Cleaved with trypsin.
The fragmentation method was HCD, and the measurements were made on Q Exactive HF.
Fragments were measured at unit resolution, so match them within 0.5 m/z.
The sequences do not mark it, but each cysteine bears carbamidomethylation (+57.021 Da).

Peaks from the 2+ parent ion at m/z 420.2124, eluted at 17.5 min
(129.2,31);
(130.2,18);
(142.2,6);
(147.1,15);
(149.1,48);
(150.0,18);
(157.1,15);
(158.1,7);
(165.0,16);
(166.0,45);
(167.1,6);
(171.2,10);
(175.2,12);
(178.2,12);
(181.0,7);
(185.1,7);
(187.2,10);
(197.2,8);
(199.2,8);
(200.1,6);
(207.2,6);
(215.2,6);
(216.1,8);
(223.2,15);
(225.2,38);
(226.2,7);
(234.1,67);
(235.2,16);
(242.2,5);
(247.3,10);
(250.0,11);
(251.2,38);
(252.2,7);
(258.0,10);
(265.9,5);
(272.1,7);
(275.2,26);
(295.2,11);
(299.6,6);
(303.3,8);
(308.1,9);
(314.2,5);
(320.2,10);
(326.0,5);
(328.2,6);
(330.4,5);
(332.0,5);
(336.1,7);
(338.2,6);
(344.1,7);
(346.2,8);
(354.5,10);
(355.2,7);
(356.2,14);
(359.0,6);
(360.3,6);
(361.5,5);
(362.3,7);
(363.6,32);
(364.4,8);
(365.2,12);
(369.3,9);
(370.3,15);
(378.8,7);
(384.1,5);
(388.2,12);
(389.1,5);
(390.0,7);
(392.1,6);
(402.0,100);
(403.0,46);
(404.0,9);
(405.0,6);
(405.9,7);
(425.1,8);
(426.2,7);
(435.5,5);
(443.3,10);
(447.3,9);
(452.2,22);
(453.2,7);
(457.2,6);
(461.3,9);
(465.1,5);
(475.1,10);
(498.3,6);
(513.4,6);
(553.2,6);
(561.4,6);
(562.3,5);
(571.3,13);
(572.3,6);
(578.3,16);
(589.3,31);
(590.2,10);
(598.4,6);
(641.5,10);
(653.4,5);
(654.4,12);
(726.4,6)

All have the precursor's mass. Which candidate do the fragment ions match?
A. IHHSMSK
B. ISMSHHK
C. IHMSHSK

Choose A, IHHSMSK.

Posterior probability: 99%
Fragment assignments:
129.2 → y1-H2O
147.1 → y1
223.2 → a2
234.1 → y2
251.2 → b2
295.2 → y5++
360.3 → a3
363.6 → y6++
365.2 → y3
388.2 → b3
447.3 → a4
452.2 → y4
453.2 → y4 isotope
571.3 → y5-H2O
578.3 → a5
589.3 → y5
590.2 → y5 isotope
726.4 → y6